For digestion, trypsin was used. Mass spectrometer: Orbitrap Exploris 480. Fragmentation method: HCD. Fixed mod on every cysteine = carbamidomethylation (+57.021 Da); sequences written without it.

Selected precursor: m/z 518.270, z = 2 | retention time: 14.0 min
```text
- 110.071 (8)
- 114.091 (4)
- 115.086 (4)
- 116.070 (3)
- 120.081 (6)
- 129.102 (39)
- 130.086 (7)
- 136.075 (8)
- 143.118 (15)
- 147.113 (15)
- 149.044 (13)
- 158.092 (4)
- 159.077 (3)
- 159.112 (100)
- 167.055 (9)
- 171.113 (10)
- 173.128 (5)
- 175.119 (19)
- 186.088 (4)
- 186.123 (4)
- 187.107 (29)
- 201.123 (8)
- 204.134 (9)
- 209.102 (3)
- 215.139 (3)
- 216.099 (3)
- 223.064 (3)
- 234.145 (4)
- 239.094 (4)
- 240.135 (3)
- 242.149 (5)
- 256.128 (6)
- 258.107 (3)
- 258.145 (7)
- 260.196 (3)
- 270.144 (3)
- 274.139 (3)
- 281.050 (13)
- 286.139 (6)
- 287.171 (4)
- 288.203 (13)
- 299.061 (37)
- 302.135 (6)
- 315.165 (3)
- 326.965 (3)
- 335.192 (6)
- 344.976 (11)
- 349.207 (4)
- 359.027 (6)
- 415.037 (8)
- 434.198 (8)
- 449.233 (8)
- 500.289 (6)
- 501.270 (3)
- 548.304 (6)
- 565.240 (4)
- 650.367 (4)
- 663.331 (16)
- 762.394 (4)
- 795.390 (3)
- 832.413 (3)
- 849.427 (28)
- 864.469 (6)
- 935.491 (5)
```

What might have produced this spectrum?
SVSVDVNTSK
Reliability: confident, 99%

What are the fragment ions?
129.102: y1-H2O; 130.086: y1-NH3; 147.113: y1; 159.112: a2; 187.107: b2; 234.145: y2; 256.128: b3-H2O; 274.139: b3; 302.135: internal-SVD; 315.165: internal-VNT; 335.192: y3; 449.233: y4; 548.304: y5; 663.331: y6; 762.394: y7; 832.413: y8-NH3; 849.427: y8

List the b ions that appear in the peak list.
b2 and b3.